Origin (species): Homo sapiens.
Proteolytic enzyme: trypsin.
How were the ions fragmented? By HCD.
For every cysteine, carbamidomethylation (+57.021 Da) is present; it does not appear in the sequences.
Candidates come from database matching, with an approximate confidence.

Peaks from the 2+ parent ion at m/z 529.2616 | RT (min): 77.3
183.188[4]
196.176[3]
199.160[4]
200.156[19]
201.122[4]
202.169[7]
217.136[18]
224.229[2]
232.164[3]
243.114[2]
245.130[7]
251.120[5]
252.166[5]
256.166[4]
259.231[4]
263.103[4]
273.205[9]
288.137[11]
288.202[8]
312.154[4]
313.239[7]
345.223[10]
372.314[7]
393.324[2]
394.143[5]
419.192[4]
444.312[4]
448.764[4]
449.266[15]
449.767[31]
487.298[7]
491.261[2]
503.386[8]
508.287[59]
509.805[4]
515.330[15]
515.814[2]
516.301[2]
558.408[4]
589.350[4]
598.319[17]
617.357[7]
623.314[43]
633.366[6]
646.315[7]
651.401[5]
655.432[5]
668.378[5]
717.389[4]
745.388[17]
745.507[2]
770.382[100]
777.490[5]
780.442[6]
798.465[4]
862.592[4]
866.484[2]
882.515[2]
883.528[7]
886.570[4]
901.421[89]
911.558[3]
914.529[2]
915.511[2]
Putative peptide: (carb)-IMFDYGLR, near certain, 99%
Mods: carbamylation on the N-terminus; Monoisotopic mass: 1056.5063 Da; Intensity explained: 49%; Protein match: Rab GTPase-activating protein 1 (RABGAP1, Q9Y3P9); Measured neutral mass: 1056.509 Da
Ions assigned:
288.202,y2 +LR
345.223,y3 +G
508.287,y4 +Y
623.314,y5 +D
770.382,y6 +F
901.421,y7 +M
288.137,b2 +(carb)-IM
491.261,y4-NH3
263.103,internal FD
394.143,internal MFD